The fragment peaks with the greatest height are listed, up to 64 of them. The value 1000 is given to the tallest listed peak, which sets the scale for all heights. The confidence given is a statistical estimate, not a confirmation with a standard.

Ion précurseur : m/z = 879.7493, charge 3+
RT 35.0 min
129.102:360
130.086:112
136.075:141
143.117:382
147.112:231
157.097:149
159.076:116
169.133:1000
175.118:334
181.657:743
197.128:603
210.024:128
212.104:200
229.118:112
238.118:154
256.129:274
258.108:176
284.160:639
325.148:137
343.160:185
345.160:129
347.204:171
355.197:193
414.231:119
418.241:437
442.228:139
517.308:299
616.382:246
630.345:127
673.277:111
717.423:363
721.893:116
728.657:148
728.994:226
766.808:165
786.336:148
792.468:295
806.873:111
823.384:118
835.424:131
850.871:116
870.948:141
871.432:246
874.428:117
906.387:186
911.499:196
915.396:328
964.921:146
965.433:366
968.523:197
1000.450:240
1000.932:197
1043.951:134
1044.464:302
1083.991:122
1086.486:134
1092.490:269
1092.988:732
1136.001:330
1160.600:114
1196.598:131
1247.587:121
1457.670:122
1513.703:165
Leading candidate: AVPVSPSAVEEDEDEDGH(+57.02)TVVATAR (0.75)
Measured neutral mass: 2636.226 Da
Matched peaks: 143.117 is a2, 175.118 is y1, 238.118 is int PSA-18, 256.129 is int PSA, 284.160 is int PVS, 343.160 is int SPSA, 347.204 is y3, 355.197 is int PSAV, 418.241 is y4, 517.308 is y5, 616.382 is y6, 717.423 is y7, 786.336 is y14(2+), 850.871 is y15(2+), 906.387 is y16-18(2+), 911.499 is y8, 915.396 is y16(2+), 964.921 is y17(2+), 968.523 is y9, 1000.450 is y18(2+), 1043.951 is y19(2+), 1083.991 is y20-17(2+), 1092.490 is y20(2+), 1136.001 is y21(2+)

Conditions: The sample under study is from Mus musculus. Sample conditions: material: keratinocytes; genotype: Cre-inducible TurboID-MAP3K1 transgenic. Digested with trypsin. Mass spectrometer: Orbitrap Eclipse. Fragmentation method: HCD.